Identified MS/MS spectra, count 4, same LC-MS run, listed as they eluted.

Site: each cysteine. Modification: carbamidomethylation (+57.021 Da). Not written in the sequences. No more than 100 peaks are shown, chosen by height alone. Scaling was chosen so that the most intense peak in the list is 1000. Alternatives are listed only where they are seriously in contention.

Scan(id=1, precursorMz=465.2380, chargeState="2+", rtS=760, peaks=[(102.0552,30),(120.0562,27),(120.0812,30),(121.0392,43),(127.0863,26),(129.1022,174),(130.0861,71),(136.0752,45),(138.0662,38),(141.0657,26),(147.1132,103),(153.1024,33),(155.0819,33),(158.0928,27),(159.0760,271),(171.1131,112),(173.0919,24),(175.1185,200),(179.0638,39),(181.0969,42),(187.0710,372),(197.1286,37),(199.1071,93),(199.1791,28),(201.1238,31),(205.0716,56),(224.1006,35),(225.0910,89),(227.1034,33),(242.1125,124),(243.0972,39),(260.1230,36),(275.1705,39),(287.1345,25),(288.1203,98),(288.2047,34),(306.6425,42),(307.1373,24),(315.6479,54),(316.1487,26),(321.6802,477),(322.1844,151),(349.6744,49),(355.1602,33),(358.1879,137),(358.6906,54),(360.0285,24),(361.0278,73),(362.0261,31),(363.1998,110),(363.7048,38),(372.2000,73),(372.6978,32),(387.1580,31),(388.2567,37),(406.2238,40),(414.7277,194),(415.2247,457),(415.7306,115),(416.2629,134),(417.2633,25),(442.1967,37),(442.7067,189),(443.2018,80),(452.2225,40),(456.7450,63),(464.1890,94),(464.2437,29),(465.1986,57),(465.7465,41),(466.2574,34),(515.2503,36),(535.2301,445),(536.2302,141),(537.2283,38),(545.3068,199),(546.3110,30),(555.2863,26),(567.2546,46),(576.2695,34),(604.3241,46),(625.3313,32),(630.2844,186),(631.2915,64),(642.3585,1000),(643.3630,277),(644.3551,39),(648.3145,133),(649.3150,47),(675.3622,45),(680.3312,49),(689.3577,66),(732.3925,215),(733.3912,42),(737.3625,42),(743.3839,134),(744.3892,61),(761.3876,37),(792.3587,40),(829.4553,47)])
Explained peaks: y1 175.1185; y2 288.2047; y3 416.2629; y4 545.3068; y5 642.3585; y5^2+ 321.6802; y6^2+ 372.2000; b2 187.0710; b3 288.1203; y1-NH3 158.0928; y5-NH3 625.3313; y6-H2O^2+ 363.1998; b7-H2O 737.3625; a2 159.0760; a3 260.1230; internal-PEQ 355.1602; imm E 102.0552; y5^2+ M+1 322.1844; y6-H2O^2+ M+1 363.7048; y6^2+ M+1 372.6978; y3 M+1 417.2633; y4 M+1 546.3110; y5 M+1 643.3630
Top candidate: DATPEQLR
How sure: 0.99
Mods: none | Molecular formula: C38H64N12O15 | Organism: Bacillus subtilis

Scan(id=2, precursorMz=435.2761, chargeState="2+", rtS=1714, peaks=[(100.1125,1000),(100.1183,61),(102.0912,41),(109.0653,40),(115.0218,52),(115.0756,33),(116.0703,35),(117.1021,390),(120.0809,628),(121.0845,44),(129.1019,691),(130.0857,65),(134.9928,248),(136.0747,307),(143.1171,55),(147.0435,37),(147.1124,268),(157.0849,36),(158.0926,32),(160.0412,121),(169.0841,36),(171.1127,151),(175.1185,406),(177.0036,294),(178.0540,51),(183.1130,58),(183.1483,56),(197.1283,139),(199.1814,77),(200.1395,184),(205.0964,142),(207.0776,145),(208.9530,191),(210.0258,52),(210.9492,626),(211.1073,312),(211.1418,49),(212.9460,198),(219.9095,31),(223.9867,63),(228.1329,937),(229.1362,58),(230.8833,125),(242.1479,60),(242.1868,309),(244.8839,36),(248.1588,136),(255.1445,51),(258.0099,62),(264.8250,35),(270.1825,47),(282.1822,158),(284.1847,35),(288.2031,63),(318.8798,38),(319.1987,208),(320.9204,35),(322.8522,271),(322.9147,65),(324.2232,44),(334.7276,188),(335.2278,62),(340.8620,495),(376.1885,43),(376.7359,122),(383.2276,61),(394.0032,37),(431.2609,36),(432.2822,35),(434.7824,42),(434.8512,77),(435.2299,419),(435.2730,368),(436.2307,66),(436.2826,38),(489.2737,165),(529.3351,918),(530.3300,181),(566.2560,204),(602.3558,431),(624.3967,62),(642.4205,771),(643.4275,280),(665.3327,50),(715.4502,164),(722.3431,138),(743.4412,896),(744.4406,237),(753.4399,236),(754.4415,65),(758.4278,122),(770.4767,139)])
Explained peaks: y1 147.1124; y2 248.1588; y3 319.1987; y4 432.2822; y5 529.3351; y6 642.4205; y7 770.4767; b2 228.1329; y1-H2O 129.1019; y1-NH3 130.0857; y6-H2O 624.3967; y7-NH3 753.4399; y7-H2O^2+ 376.7359; b2-NH3 211.1073; a2 200.1395; parent^2+ 435.2730; internal-PLA 282.1822; internal-PLAT 383.2276; b2 M+1 229.1362; y6 M+1 643.4275; y7-NH3 M+1 754.4415
Top candidate: VQLPLATK
How sure: 0.99
Mods: none | Molecular formula: C40H72N10O11 | Organism: Bacillus subtilis

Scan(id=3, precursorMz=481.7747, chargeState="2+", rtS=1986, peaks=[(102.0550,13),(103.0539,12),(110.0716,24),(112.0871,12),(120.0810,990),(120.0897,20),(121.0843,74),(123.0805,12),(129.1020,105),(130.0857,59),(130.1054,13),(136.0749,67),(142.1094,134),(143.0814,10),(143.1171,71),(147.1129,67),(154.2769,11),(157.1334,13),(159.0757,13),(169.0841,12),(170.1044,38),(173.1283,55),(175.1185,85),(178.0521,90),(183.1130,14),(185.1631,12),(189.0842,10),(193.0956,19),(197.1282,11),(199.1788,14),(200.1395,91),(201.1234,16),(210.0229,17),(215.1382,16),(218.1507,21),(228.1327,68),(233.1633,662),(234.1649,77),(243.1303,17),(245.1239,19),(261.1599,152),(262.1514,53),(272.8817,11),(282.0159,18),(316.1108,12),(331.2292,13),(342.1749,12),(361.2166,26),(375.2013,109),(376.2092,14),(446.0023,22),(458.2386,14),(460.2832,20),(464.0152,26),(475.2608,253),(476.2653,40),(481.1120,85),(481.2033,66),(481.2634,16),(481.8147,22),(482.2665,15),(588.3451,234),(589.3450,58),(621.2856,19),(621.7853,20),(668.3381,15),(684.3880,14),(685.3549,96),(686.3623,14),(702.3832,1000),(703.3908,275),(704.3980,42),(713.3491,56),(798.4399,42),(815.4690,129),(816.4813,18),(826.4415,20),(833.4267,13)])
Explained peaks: y1 175.1185; y2 262.1514; y3 361.2166; y4 475.2608; y5 588.3451; y6 702.3832; y7 815.4690; b2 261.1599; b3 375.2013; y2-NH3 245.1239; y4-NH3 458.2386; y6-NH3 685.3549; y7-NH3 798.4399; a2 233.1633; internal-LN-CO 200.1395; internal-LN 228.1327; internal-NIN 342.1749; imm R-NH3 112.0871; imm F 120.0810; imm F M+1 121.0843; a2 M+1 234.1649; y4 M+1 476.2653; y5 M+1 589.3450; y6-NH3 M+1 686.3623; y6 M+1 703.3908; y6 M+2 704.3980
Top candidate: FLNINVSR
How sure: 0.99
Mods: none | Molecular formula: C43H71N13O12 | Organism: Bacillus subtilis

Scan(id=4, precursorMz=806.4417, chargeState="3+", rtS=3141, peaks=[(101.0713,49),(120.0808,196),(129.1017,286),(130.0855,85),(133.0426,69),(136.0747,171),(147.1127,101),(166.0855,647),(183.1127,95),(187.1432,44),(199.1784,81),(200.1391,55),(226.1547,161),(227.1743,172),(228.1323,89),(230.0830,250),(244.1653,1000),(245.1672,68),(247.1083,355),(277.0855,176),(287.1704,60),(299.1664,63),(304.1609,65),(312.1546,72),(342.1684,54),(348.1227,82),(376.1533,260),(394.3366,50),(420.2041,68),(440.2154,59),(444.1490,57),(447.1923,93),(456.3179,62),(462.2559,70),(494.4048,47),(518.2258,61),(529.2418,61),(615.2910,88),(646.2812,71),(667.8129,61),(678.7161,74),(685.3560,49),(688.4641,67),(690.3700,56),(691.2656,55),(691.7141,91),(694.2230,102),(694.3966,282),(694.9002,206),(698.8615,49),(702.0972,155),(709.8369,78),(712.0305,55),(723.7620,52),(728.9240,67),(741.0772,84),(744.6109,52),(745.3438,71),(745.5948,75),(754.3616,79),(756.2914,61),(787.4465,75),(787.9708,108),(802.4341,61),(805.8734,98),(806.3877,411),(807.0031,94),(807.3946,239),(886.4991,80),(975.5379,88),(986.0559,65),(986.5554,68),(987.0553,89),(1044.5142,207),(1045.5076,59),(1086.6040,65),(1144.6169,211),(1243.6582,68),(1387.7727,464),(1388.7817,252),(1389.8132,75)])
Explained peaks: y1 147.1127; y2 244.1653; y4 456.3179; y12 1387.7727; y12^2+ 694.3966; y14^2+ 787.4465; y16^2+ 886.4991; y18^2+ 986.0559; b2 247.1083; b3 376.1533; b4 447.1923; b5 518.2258; b6 646.2812; b7 745.3438; y1-H2O 129.1017; y1-NH3 130.0855; y2-H2O 226.1547; b2-CH4SO 183.1127; b3-CH4SO 312.1546; internal-M[+15.9949]EA 348.1227; imm Q 101.0713; y2 M+1 245.1672; y12^2+ M+1 694.9002; y18^2+ M+1 986.5554; y18^2+ M+2 987.0553; y12 M+1 1388.7817
Top candidate: VM[+15.9949]EAAQVVSVPHEQLIVDVIPK
How sure: 0.99
Mods: oxidation on M2 | Molecular formula: C108H181N27O33S | Organism: Bacillus subtilis

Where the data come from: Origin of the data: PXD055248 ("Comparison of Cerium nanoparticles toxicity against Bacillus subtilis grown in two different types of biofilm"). organism=Bacillus subtilis. Experimental condition: strain: NCIB3610. The proteins had been digested by trypsin. Source instrument: Q Exactive.